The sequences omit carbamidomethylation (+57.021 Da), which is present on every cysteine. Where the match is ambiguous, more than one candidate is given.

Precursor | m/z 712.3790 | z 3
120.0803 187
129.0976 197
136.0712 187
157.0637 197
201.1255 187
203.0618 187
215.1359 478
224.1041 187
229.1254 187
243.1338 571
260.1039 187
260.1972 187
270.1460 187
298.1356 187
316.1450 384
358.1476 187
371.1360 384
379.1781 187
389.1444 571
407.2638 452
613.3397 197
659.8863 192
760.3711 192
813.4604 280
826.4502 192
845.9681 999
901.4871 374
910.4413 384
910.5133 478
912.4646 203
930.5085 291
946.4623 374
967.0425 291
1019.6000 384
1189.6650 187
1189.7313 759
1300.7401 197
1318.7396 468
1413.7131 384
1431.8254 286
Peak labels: 260.1972 [y2+ +LK], 407.2638 [y3+ +F], 1019.6000 [y8+], 1189.7313 [y10+ +GL], 1318.7396 [y11+ +E], 659.8863 [y11++], 1431.8254 [y12+ +I], 845.9681 [y14++ +MQ], 910.5133 [y15++ +E], 967.0425 [y16++ +L], 316.1450 [b3+ +SDL], 1300.7401 [y11-H2O+], 901.4871 [y15-H2O++], 298.1356 [b3-H2O+], 243.1338 [internal LE], 260.1039 [internal MQ], 371.1360 [internal EMQ-H2O], 389.1444 [internal EMQ], 120.0803 [imm F]
Possible sequences:
1) SDLEMQIEGLKEELIFLK (confidence 99%)
Monoisotopic mass: 2134.1232 Da; Matched intensity: 60%; Order taken from the database: S1-D2, M5-Q6, G9-L10, K11-I15, L17-K18

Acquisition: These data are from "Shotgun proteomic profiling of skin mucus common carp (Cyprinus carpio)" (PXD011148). The analysed material came from Cyprinus carpio. Recorded for this sample: material: skin mucus; treatment: Ichthyophthirius multifiliis exposure by cohabitation; time: 9 days post-exposure; group: exposed 9 days. The protein sample was treated with trypsin for digestion. MS instrument: TripleTOF 5600.